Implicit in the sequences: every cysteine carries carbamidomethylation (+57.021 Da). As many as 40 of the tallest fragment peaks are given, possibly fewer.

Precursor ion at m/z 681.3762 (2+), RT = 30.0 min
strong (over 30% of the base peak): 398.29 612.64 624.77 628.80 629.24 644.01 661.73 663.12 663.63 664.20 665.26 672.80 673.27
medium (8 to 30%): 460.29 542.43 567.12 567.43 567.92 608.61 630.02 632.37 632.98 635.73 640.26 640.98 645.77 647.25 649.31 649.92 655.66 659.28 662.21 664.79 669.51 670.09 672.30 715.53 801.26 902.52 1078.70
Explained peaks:
* 460.29 = y4
* 673.27 = y7
* 801.26 = y9
* 632.37 = b6
* 902.52 = b10
* 672.80 = precursor-H2O++
Top candidate: GKVYIAGAAAPESK
Estimated probability: 90%
Runners-up: none close
Elemental formula: C61H100N16O19; Calculated monoisotopic mass: 1360.7351 Da; Cleavages seen: 4 of 13; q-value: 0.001; Precursor neutral mass: 1360.738 Da; Residues the ladder does not order: G1-I5, P11-K14

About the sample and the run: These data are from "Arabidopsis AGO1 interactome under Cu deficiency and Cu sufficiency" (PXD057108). Sample organism: Arabidopsis thaliana. Seedlings grown 12 days on Cu-sufficient or Cu-deficient plates; TST-AGO1 complexes purified on Strep-Tactin XT; short SDS-PAGE, in-gel trypsin digestion, C18 desalting; nanoLC C18 60 min gradient, Orbitrap Fusion positive DDA Top50 with CID ion-trap MS/MS. Conditions of this sample: strain: Col-0; material: seedlings; time: 12 days growth; extract: Strep-Tactin affinity purification of TST-AGO1 complexes. enzyme=trypsin. Data were collected with CID fragmentation on Orbitrap Fusion. MS2 resolution: low (0.5 m/z tolerance).